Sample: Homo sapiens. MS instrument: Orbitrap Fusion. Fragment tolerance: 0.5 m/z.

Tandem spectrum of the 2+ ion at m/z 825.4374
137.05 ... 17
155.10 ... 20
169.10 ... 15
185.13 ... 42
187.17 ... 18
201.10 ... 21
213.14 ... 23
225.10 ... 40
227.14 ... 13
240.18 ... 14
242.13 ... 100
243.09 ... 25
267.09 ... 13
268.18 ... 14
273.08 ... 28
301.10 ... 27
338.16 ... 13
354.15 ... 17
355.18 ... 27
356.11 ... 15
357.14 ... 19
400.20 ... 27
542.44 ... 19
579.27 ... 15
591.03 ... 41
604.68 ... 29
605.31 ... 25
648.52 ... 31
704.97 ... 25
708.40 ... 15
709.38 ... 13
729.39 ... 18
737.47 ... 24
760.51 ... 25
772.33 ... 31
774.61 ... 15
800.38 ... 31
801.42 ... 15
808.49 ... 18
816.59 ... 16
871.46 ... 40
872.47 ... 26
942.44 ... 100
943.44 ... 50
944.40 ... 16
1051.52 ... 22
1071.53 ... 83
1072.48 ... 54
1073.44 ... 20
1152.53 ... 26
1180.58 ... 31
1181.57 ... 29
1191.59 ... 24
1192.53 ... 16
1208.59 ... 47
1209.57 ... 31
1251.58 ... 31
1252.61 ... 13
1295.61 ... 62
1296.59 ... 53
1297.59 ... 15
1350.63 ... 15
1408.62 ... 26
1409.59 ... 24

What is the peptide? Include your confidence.
LQISHEAAAC(cam)ITGLR(+10)
Probability: 99%
Lower-ranked matches: none found

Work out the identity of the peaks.
y1 185.13
b2-NH3 225.10
b2 242.13
b3-NH3 or y3-NH3 338.16
y3 or b3 355.18
b5 579.27
y11 2+ 604.68
y12 2+ or b12 2+ 648.52
y13 2+ 704.97
b6 708.40
y6 729.39
y7 800.38
y7 isotope 801.42
prec-H2O 2+ 816.59
y8 871.46
y8 isotope 872.47
y9 942.44
y9 isotope 943.44
y10 1071.53
y10 isotope 1072.48
y11-NH3 1191.59
y11-NH3 isotope 1192.53
y11 1208.59
y11 isotope 1209.57
y12 1295.61
y12 isotope 1296.59
y13 1408.62
y13 isotope 1409.59

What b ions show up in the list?
b2, b5 and b6.

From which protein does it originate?
ATP-dependent RNA helicase A (DHX9, Q08211), residues 1090 to 1104.

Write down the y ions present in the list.
y1, y6, y7, y8, y9, y10, y11, y12 and y13.

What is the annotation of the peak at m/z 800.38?
Peak at m/z 800.38, assigned y7: the last 7 residues (ACITGLR), charge 1+.